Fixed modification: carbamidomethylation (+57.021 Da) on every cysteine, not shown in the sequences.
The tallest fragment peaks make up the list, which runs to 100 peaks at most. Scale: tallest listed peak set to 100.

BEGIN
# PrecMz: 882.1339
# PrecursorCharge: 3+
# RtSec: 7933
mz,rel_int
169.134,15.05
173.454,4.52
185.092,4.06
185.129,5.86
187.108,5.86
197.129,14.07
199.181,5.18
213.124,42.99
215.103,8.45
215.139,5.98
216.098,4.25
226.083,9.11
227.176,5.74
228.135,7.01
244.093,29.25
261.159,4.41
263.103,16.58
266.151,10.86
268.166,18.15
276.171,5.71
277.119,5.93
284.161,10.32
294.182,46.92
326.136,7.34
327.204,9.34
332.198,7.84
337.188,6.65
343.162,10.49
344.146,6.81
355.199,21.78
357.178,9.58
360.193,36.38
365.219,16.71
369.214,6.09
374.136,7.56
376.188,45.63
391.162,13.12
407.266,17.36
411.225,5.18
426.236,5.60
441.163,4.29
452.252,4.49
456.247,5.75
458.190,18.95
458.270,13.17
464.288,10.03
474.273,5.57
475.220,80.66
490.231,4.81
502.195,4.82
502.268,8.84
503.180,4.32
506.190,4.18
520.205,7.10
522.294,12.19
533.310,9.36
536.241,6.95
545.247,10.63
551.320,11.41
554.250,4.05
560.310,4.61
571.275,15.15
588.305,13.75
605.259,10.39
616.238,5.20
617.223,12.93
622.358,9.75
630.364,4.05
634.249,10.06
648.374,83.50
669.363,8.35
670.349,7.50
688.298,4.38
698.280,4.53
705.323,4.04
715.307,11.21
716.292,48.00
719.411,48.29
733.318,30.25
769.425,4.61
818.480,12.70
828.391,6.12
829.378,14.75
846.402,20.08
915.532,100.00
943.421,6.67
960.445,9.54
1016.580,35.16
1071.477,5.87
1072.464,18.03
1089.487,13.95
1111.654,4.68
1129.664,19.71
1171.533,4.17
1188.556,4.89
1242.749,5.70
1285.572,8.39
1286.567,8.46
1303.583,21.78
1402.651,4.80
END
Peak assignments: 169.134 (internal PV-CO), 185.092 (internal PS), 187.108 (internal SV), 197.129 (internal PV), 199.181 (internal IL-CO), 215.103 (internal VD), 215.139 (internal LT), 216.098 (a2), 226.083 (b2-H2O), 227.176 (internal IL), 228.135 (internal LN), 244.093 (b2), 263.103 (internal DF), 266.151 (internal PSV-H2O), 268.166 (internal PVA), 276.171 (y2-H2O), 277.119 (internal FE), 284.161 (internal PSV), 294.182 (y2), 326.136 (internal EVD-H2O), 327.204 (internal NVL), 343.162 (internal ENV), 344.146 (internal EVD), 355.199 (internal VAPS), 357.178 (internal LNE), 365.219 (y3), 369.214 (internal TPVA), 374.136 (b3-NH3), 391.162 (b3), 452.252 (internal PVAPS), 456.247 (internal ENVL), 458.190 (internal NEVD), 458.270 (y9(2+)), 464.288 (y4), 490.231 (internal FENV), 502.195 (b4-H2O), 502.268 (internal PSVAF), 503.180 (b4-NH3), 506.190 (internal DFEN), 520.205 (b4), 533.310 (y5-H2O), 551.320 (y5), 616.238 (b5-H2O), 617.223 (b5-NH3), 630.364 (y6-H2O), 634.249 (b5), 648.374 (y6), 705.323 (a6), 715.307 (b6-H2O), 716.292 (b6-NH3), 719.411 (y7), 733.318 (b6), 818.480 (y8), 828.391 (b7-H2O), 829.378 (b7-NH3), 846.402 (b7), 915.532 (y9), 943.421 (b8-NH3), 960.445 (b8), 1016.580 (y10), 1071.477 (b9-H2O), 1072.464 (b9-NH3), 1089.487 (b9), 1111.654 (y11-H2O), 1129.664 (y11), 1171.533 (b10-NH3), 1188.556 (b10), 1242.749 (y12), 1285.572 (b11-H2O), 1286.567 (b11-NH3), 1303.583 (b11), 1402.651 (b12)
Proposed peptide: QDFENVLNEVDVILTPVAPSVAFK
Confidence: high, 99%
Explained intensity: 72%; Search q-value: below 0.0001; Measured neutral mass: 2643.380 Da; Order taken from the database: Q1-D2, F23-K24

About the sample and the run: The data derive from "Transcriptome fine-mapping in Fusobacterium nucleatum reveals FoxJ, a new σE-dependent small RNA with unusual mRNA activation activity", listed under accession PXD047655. Biological source: Fusobacterium nucleatum subsp. nucleatum ATCC 23726. Sample conditions: strain: ATCC 23726; material: cells; genome: NZ_CP028109.1. Peptides were produced with trypsin as the protease. Acquisition: HCD on Orbitrap Fusion.